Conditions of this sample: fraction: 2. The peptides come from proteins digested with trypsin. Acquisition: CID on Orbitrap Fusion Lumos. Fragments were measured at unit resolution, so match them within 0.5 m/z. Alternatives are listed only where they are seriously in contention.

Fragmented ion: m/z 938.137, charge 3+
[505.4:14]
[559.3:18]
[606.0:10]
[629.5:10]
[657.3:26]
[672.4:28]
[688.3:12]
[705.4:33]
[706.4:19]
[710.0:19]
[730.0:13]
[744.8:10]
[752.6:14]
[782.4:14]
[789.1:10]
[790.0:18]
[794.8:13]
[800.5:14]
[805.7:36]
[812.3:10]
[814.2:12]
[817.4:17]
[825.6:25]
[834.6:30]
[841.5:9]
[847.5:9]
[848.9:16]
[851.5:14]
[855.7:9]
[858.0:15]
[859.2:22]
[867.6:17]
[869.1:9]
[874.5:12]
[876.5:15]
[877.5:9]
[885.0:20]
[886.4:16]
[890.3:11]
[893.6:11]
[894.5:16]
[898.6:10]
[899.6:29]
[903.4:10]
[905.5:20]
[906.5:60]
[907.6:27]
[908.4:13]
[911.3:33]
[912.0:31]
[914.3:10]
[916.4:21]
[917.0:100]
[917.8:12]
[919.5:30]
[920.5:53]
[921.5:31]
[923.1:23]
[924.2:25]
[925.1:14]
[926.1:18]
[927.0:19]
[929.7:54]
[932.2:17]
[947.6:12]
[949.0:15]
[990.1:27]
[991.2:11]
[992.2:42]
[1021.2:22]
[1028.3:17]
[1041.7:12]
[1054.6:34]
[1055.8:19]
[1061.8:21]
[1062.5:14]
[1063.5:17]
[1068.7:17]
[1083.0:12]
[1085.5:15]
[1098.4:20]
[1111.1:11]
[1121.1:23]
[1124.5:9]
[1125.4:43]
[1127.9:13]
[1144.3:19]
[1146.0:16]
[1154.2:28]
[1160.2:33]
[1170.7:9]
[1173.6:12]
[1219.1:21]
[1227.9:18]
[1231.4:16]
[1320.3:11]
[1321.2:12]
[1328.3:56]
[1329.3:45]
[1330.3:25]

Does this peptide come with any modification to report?
Yes, it has a TMT 6/10/11-plex tag on the N-terminus, a TMT 6/10/11-plex tag on K8, carbamidomethylation on C9 and a TMT 6/10/11-plex tag on K18.

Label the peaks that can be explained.
505.4  y2
705.4  y4
834.6  y5
947.6  y6
876.5  y11++
1127.9  y15++
1227.9  y17++
559.3  b3
688.3  b4
817.4  b5
710.0  b8++
790.0  b9++
825.6  b10++
869.1  b11++
1054.6  b14++
706.4  y4 iso1

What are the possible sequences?
1. (tmt)-EAEEEDEK(tmt)C(cam)ASELESLEK(tmt) (high)

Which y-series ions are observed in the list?
y2, y4, y5, y6, y11, y15 and y17.

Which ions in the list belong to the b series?
b3, b4, b5, b8, b9, b10, b11 and b14.